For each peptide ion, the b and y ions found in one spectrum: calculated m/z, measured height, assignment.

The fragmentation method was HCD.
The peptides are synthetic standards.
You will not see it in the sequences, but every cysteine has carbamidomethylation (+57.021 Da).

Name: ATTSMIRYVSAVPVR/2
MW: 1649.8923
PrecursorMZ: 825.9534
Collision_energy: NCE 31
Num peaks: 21
173.09 7 b2
175.12 100 y1
274.19 6 y2
361.17 6 b4
371.24 57 y3
470.31 12 y4
492.21 8 b5
523.81 5 y9++
541.35 11 y5
580.35 8 y10++
628.38 31 y6
689.39 7 y12++
727.45 22 y7
739.91 6 y13++
761.40 19 b7
890.51 45 y8
924.46 4 b8
1023.53 5 b9
1181.60 28 b11
1280.67 84 b12
1476.79 33 b14

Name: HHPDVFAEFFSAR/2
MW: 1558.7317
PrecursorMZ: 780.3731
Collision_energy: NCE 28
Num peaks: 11
175.12 2 y1
275.13 66 b2
627.32 3 y5
643.31 3 y11++
711.84 13 y12++
756.37 1 y6
827.40 2 y7
974.47 3 y8
1073.54 8 y9
1188.57 3 y10
1285.62 100 y11

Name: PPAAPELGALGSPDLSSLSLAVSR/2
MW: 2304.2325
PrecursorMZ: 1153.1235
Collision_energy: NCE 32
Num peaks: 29
175.12 19 y1
195.11 12 b2
262.15 13 y2
266.15 33 b3
337.19 100 b4
432.26 10 y4
563.28 19 b6
632.37 7 y6
676.37 17 b7
733.39 13 b8
804.43 24 b9
832.49 8 y8
917.51 19 b10
919.52 15 y9
974.53 5 b11
985.03 22 y20++
1020.55 12 y21++
1032.60 39 y10
1061.56 7 b12
1104.60 14 y23++
1244.68 57 y12
1273.64 12 b14
1331.72 14 y13
1388.74 59 y14
1501.82 27 y15
1572.86 12 y16
1629.88 40 y17
1742.96 13 y18
1969.06 32 y20

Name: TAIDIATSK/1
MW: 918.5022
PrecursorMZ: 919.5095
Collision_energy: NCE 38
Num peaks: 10
147.11 14 y1
173.09 81 b2
234.14 29 y2
286.18 20 b3
335.19 36 y3
401.20 100 b4
406.23 29 y4
514.29 7 b5
519.31 13 y5
634.34 6 y6

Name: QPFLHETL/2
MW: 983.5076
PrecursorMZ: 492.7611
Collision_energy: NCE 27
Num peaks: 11
132.10 100 y1
226.12 10 b2
233.15 52 y2
380.21 23 y6++
427.21 22 b7++
428.73 10 y7++
499.25 46 y4
612.34 30 y5
759.40 35 y6
853.42 17 b7
856.46 5 y7

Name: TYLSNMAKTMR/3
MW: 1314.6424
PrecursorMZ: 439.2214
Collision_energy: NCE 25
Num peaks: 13
175.12 2 y1
265.12 11 b2
369.19 1 y6++
407.21 4 y3
426.21 7 y7++
469.73 31 y8++
526.27 100 y9++
535.30 4 y4
606.34 6 y5
607.80 16 y10++
737.38 2 y6
851.42 2 y7
938.45 3 y8

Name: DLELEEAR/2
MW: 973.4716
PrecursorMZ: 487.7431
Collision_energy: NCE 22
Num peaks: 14
175.12 4 y1
229.12 63 b2
246.16 9 y2
252.62 2 y4++
309.17 2 y5++
358.16 40 b3
373.69 8 y6++
375.20 17 y3
430.23 3 y7++
471.24 9 b4
504.24 50 y4
600.29 3 b5
617.33 80 y5
746.37 100 y6

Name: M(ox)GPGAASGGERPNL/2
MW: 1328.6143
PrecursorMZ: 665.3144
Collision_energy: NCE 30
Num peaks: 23
205.06 12 b2
246.14 2 y2
302.12 6 b3
343.20 10 y3
359.14 10 b4
430.18 26 b5
499.30 6 y4
501.21 11 b6
563.29 100 y12++
588.24 2 b7
591.80 8 y13++
599.77 4 b13++
628.34 12 y5
685.36 9 y6
742.38 39 y7
829.42 79 y8
831.33 1 b10
900.45 86 y9
971.49 23 y10
987.43 5 b11
1028.51 18 y11
1125.56 16 y12
1182.59 9 y13

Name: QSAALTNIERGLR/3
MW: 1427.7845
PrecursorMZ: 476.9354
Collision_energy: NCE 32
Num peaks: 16
175.12 20 y1
216.10 9 b2
251.17 7 y4++
315.69 2 y5++
345.22 5 y3
372.23 4 y6++
429.25 13 y7++
471.26 93 b5
479.78 100 y8++
501.33 2 y4
536.32 87 y9++
571.84 67 y10++
607.35 68 y11++
627.84 2 b12++
630.37 2 y5
650.87 34 y12++

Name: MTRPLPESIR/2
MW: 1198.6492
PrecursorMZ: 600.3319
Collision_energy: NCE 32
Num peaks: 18
175.12 50 y1
233.10 9 b2
288.20 2 y2
301.17 2 y5++
375.24 27 y3
389.20 41 b3
406.24 4 y7++
456.73 5 b8++
484.29 7 y8++
504.28 2 y4
534.81 4 y9++
599.33 18 b5
601.33 25 y5
714.41 4 y6
811.47 100 y7
825.43 33 b7
912.46 21 b8
1025.54 15 b9

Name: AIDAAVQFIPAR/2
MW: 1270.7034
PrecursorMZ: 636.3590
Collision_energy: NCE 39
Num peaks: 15
175.12 42 y1
185.13 40 b2
246.16 4 y2
300.16 78 b3
343.21 100 y3
371.19 28 b4
442.23 12 b5
456.29 27 y4
541.30 2 b6
603.36 41 y5
731.42 58 y6
830.49 48 y7
901.53 31 y8
972.56 20 y9
1087.59 43 y10

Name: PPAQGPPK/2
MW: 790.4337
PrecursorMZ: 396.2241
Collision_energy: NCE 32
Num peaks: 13
147.11 5 y1
195.11 4 b2
244.17 20 y2
266.15 3 b3
341.22 23 y3
347.70 60 y7++
394.21 6 b4
398.24 25 y4
451.23 70 b5
526.30 8 y5
548.28 9 b6
597.34 19 y6
694.39 100 y7